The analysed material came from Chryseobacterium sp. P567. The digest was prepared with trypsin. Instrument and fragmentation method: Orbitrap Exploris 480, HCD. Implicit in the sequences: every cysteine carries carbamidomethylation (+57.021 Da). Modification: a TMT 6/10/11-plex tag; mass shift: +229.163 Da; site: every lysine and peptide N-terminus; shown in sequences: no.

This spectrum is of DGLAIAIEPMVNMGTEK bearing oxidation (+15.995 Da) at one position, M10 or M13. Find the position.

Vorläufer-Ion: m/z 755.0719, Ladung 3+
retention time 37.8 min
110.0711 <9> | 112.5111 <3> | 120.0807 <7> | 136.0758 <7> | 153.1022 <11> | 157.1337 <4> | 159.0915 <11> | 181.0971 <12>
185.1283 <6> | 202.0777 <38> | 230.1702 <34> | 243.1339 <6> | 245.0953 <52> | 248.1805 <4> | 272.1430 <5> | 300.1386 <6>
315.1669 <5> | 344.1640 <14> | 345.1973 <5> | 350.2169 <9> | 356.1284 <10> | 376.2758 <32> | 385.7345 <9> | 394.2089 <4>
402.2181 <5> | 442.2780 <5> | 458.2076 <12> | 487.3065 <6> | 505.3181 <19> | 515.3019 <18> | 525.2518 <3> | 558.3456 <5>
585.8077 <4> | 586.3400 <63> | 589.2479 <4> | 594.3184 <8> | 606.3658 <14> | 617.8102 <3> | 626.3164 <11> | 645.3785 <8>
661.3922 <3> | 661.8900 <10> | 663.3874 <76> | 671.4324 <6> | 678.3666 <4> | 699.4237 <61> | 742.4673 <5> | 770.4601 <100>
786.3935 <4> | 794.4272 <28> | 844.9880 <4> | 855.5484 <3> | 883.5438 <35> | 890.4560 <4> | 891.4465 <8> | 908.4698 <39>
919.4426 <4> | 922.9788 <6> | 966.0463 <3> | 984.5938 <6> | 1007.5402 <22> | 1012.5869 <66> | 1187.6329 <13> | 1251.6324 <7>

Position of the modification: M10. Written out: DGLAIAIEPM[+15.9949]VNMGTEK. Take y5 at 794.4272, y6 at 908.4698 and y7 at 1007.5402: this evidence fits M10 and not M13.

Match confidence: high
Peak identities: int LA-CO (157.1337), int LA (185.1283), tag ion (230.1702), int IE (243.1339), int PM[+15.9949] (245.0953), int PM[+15.9949]V (344.1640), b1 (345.1973), y1 (376.2758), b2 (402.2181), int PM[+15.9949]VN (458.2076), a3 (487.3065), y2 (505.3181), b3 (515.3019), a4 (558.3456), b4 (586.3400), int PM[+15.9949]VNM (589.2479), y9-CH4SO++ (594.3184), y3 (606.3658), y9-NH3++ (617.8102), y9++ (626.3164), y4-H2O (645.3785), y4 (663.3874), a5 (671.4324), b5 (699.4237), a6 (742.4673), b6 (770.4601), y5 (794.4272), a7 (855.5484), b7 (883.5438), y6-H2O (890.4560), y6-NH3 (891.4465), y6 (908.4698), a8 (984.5938), y7 (1007.5402), b8 (1012.5869), y9-CH4SO (1187.6329), y9 (1251.6324)